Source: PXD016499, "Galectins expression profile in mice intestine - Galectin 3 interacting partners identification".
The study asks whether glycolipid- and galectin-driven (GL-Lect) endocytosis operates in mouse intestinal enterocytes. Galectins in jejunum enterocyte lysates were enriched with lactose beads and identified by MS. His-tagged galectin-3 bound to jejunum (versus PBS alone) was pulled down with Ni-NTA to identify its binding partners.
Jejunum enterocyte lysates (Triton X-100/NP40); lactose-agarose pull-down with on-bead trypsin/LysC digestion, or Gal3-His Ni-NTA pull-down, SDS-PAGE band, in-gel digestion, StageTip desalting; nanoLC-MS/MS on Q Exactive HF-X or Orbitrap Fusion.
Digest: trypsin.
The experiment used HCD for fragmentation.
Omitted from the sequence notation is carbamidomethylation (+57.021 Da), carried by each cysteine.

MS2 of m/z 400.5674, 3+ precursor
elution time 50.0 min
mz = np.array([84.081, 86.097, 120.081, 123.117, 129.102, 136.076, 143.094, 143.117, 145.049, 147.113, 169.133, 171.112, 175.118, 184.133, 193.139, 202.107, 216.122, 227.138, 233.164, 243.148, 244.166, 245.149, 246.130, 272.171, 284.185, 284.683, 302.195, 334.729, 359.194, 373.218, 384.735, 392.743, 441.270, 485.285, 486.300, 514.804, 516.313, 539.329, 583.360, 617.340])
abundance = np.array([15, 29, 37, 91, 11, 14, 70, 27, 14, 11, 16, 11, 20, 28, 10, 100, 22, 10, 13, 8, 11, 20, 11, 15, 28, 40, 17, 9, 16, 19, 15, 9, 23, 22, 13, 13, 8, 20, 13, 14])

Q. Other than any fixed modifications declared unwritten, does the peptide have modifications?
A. Nope.

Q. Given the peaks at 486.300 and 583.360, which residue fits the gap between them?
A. For a gap of 97.060, the match is proline (P), with residue mass 97.053.

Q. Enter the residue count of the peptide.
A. Number of residues: 10.

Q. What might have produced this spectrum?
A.
1. AFRLEPLTPR (almost certain, 99%)

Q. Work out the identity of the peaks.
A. 86.097 = imm L/I; 120.081 = imm F; 175.118 = y1; 272.171 = y2; 373.218 = y3; 486.300 = y4; 583.360 = y5; 617.340 = b5